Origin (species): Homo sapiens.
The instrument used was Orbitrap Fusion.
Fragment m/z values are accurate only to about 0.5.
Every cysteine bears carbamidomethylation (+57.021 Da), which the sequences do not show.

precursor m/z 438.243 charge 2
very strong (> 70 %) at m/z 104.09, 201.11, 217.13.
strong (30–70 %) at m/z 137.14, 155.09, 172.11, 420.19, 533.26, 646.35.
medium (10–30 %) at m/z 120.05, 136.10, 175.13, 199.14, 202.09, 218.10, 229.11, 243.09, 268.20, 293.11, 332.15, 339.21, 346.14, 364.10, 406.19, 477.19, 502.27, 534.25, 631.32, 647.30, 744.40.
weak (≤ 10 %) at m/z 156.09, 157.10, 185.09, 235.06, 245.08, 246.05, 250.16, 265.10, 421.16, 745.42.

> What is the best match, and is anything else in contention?
MLEYALK[+8.0142]
Match confidence: 0.99

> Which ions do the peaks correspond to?
m/z 136.10: immonium Y
m/z 137.14: y1-H2O
m/z 155.09: y1
m/z 217.13: a2
m/z 245.08: b2
m/z 250.16: y2-H2O
m/z 268.20: y2
m/z 339.21: y3
m/z 346.14: a3
m/z 502.27: y4
m/z 631.32: y5
m/z 744.40: y6
m/z 745.42: y6 iso1

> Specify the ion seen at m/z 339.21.
m/z 339.21 = y3; the last 3 residues (ALK), charge 1+.

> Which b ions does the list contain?
b2.

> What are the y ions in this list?
y1, y2, y3, y4, y5 and y6.

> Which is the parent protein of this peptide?
Striatin-3 (STRN3, Q13033), residues 120 to 126 (shared; other genes: 2).